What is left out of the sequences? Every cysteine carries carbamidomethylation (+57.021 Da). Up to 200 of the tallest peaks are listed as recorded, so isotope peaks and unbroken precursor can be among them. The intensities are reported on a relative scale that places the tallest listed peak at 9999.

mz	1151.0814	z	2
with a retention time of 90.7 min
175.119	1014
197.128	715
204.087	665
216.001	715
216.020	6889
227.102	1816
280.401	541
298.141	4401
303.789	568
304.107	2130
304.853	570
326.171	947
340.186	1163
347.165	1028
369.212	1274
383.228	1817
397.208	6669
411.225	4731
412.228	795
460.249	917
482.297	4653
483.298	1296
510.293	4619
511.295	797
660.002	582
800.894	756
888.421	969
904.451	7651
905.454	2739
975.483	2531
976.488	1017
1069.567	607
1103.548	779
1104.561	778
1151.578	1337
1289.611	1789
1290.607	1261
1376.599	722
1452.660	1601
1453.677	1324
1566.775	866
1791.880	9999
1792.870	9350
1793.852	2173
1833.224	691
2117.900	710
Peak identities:
y1 175.119
y3 347.165
y4 460.249
y8 904.451
y9 975.483
y10 1103.548
y11 1289.611
y15 1791.880
b2 197.128
b3 326.171
b4 397.208
b5 510.293
a4 369.212
a5 482.297
int PE 227.102
int PEA 298.141
int IPE 340.186
int PEAI 411.225
int PEAI isotope 412.228
a5 isotope 483.298
b5 isotope 511.295
y8 isotope 905.454
y9 isotope 976.488
y10 isotope 1104.561
y11 isotope 1290.607
y15 isotope 1792.870
Hits:
#1 VPEAIPELYWQAPPSYLGDR [0.99]
Modified residues: none
Precursor error: +0.2 ppm
Matched intensity: 74%
Backbone bonds with an ion: 11 of 19
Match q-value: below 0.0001
Protein match: Laminin subunit alpha-5 (LAMA5, A0A3Q1MA79)
Precursor neutral mass: 2300.148 Da
Order not fixed by the main ion series: V1-P2, P6-Y9, P13-Y16, G18-D19

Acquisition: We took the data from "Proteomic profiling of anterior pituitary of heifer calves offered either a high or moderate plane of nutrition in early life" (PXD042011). Organism: Bos taurus. Experimental condition: material: anterior pituitary; time: 21 weeks of age. Protein cleavage by trypsin. Spectra were acquired by HCD fragmentation; the instrument was Q Exactive HF.